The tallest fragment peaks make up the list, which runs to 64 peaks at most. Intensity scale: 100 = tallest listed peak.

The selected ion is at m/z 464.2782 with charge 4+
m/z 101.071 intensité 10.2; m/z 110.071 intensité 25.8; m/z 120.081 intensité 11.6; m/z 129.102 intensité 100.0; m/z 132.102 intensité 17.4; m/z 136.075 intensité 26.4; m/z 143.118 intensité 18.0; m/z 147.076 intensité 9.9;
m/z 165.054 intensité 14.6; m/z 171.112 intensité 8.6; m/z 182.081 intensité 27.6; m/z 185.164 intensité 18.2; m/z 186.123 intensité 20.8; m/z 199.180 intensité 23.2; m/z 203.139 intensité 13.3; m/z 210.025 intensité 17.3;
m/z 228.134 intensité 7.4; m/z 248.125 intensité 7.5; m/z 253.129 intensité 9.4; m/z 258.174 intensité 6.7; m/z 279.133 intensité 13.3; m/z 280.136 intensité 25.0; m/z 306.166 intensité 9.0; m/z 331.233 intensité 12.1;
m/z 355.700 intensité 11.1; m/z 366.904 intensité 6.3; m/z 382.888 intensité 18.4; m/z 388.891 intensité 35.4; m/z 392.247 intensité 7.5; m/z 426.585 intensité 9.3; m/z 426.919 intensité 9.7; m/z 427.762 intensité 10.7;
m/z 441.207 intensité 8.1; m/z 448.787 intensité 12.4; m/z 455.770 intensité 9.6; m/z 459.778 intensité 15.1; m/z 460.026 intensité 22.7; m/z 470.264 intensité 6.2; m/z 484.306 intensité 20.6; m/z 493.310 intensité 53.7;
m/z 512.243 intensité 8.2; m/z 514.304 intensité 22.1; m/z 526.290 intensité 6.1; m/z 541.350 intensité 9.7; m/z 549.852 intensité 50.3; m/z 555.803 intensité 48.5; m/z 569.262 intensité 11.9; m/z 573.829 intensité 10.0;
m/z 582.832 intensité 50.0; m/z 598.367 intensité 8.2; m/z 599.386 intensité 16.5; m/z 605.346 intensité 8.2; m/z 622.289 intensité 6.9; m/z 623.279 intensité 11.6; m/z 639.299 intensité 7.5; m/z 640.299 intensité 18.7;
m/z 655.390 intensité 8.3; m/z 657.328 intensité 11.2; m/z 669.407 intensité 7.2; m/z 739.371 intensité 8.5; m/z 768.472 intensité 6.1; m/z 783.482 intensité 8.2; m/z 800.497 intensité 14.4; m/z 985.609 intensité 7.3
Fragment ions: 101.071 = a1; 132.102 = y1; 203.139 = y2; 228.134 = internal-GAV; 331.233 = y3; 366.904 = y11^3; 441.207 = b4-NH3; 459.778 = p-H2O^4; 460.026 = p-NH3^4; 493.310 = y10^2; 512.243 = b5-NH3; 549.852 = y11^2; 569.262 = b6-NH3; 599.386 = y12^2; 640.299 = b7-NH3; 657.328 = b7; 739.371 = b8-NH3; 800.497 = y8; 985.609 = y10
What it could be: {"QSKNAGAVIGKGGKNIKAL": "90%"}
PTMs: none
Molecular formula: C80H144N26O24
Precursor mass error: -0.5 ppm
Matched intensity: 29%
Cleavages seen: 7 of 18
Measured neutral mass: 1853.084 Da
Order taken from the database: Q1-A7, G10-K11, G12-I16

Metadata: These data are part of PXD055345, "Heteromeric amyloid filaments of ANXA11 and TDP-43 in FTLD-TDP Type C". Biological source: Homo sapiens. Recorded for this sample: material: prefrontal cortex, sarkosyl-insoluble filament extract; clinical group: FTLD-TDP type C; extract: sarkosyl-insoluble, chymotrypsin digest; fraction: 3. Protein cleavage by chymotrypsin. Instrument and fragmentation method: Q Exactive Plus, HCD.